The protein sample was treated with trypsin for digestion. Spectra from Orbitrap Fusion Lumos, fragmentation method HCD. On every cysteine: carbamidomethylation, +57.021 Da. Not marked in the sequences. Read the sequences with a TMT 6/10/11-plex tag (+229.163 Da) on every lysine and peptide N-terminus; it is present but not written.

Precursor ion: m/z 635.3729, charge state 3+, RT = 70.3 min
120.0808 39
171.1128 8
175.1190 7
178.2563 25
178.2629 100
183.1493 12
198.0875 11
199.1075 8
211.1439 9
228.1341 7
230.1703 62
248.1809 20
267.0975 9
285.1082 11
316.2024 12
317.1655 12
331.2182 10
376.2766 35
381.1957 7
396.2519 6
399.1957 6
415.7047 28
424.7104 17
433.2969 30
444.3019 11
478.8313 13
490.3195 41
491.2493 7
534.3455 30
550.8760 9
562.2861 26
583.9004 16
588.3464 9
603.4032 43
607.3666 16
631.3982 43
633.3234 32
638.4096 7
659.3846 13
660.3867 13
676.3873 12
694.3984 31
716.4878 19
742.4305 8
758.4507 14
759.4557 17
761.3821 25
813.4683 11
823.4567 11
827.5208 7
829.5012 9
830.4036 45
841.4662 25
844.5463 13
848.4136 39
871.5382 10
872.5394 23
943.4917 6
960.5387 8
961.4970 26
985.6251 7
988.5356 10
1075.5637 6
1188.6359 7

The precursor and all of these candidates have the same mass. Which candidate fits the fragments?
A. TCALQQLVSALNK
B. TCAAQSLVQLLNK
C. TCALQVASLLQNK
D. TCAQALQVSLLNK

Chosen: B (TCAAQSLVQLLNK). b and y ions that find a matching peak: 6 for A, 13 for B, 6 for C and 9 for D.

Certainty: 0.99
Explained peaks: 230.17 = tag ion | 331.22 = b1 | 376.28 = y1 | 490.32 = y2 | 491.25 = b2 | 562.29 = b3 | 603.40 = y3 | 633.32 = b4 | 716.49 = y4 | 761.38 = b5 | 827.52 = y5-NH3 | 830.40 = b6-H2O | 844.55 = y5 | 848.41 = b6 | 943.49 = b7-H2O | 961.50 = b7 | 1188.64 = b9
Likely also present: TLYSFFSPTPTGK [z=3] - 433.30 = y2 | 444.30 = b2 | 534.35 = y3 | 607.37 = b3 | 631.40 = y4 | 694.40 = b4 | 829.50 = y6 | 841.47 = b5 | 988.54 = b6 | 1075.56 = b7